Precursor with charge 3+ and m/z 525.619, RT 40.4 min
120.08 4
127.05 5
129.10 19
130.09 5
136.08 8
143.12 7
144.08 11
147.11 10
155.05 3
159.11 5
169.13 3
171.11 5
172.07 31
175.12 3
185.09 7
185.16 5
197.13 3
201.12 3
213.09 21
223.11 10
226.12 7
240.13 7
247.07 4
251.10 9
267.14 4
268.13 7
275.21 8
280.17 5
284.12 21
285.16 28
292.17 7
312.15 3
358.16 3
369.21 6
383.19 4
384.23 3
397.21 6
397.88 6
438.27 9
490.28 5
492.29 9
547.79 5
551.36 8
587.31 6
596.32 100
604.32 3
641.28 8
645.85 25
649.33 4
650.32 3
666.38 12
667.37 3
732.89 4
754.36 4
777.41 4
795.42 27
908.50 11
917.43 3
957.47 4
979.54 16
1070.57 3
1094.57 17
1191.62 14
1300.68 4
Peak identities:
147.11 → y1
275.21 → y2
438.27 → y3
551.36 → y4
666.38 → y5
795.42 → y6
908.50 → y7
979.54 → y8
490.28 → y8 2+
1094.57 → y9
547.79 → y9 2+
1191.62 → y10
645.85 → y11 2+
172.07 → b2
285.16 → b3
384.23 → b4
129.10 → y1-H2O
130.09 → y1-NH3
777.41 → y6-H2O
587.31 → y10-H2O 2+
155.05 → b2-NH3
267.14 → b3-H2O
268.13 → b3-NH3
649.33 → b7-H2O
144.08 → a2
143.12 → internal-GI-CO
169.13 → internal-VP-CO
171.11 → internal-GI
185.09 → internal-PD-CO
197.13 → internal-VP
213.09 → internal-PD
284.12 → internal-PDA
292.17 → internal-YK
312.15 → internal-VPD
358.16 → internal-IED
383.19 → internal-VPDA
397.21 → internal-PDAI
641.28 → internal-PDAIED
136.08 → immonium Y
Peptide: NGIVPDAIEDIYKK
Estimated probability: 99%
Also possible: -
Molecular formula: C71H115N17O23
Share of listed intensity explained: 65%
Residues whose order the peaks leave open: N1-G2

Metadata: Sample conditions: material: salivary glands (mature females); extract: soluble protein, trypsin digest. Proteins were digested with trypsin. Which instrument? Q Exactive Plus.